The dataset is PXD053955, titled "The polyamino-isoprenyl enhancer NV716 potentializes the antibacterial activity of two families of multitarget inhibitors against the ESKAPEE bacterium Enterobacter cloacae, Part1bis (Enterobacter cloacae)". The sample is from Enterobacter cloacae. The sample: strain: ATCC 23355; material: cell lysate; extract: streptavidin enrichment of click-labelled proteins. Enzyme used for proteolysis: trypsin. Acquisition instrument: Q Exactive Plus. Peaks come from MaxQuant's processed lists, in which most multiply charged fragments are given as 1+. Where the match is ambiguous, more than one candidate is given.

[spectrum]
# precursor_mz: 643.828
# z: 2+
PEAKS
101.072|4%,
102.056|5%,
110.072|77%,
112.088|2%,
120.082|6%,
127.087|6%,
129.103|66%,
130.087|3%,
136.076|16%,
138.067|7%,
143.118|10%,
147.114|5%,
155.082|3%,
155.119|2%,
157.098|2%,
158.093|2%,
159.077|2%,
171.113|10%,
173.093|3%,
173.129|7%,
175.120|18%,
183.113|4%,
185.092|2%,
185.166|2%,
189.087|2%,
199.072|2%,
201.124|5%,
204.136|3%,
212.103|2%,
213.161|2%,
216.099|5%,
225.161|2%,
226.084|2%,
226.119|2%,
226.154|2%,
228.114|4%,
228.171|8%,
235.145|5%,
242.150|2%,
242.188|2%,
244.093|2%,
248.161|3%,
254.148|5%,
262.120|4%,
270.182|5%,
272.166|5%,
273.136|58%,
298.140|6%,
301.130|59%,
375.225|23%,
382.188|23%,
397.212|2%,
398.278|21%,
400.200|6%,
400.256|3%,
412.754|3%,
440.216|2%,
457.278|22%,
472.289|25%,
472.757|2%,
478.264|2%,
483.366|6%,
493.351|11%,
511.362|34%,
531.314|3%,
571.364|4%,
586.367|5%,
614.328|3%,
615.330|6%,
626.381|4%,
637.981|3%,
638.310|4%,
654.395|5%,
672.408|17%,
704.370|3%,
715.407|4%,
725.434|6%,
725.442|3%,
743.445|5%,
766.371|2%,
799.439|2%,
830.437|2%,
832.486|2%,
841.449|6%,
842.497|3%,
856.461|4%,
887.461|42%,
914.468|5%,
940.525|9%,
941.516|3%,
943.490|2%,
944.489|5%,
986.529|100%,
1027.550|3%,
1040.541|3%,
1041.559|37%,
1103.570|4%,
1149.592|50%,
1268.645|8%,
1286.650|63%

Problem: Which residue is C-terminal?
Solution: Arginine [R].

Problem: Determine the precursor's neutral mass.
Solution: It is 1285.641 Da, since (m/z − 1.00728) × 2 gives that value.

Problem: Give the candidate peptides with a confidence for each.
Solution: HYVGS(fo)EIGQLR - 0.90

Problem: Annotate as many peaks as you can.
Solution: 101.072 (immonium Q), 102.056 (immonium E), 110.072 (immonium H), 112.088 (immonium R-NH3), 129.103 (int(VG-CO)), 136.076 (immonium Y), 143.118 (int(IG-CO)), 157.098 (int(VG)), 158.093 (y(1)-NH3), 171.113 (int(IG)), 175.120 (y(1)), 242.150 (int(QL)), 273.136 (a(2)), 301.130 (b(2)), 382.188 (b(3)-H2O), 400.200 (b(3)), 586.367 (y(5)), 715.407 (y(6)), 830.437 (y(7)), 887.461 (y(8)), 986.529 (y(9)), 1149.592 (y(10)), 1286.650 (prec)

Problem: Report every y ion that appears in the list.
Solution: y1, y5, y6, y7, y8, y9 and y10.

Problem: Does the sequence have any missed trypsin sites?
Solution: No site was missed.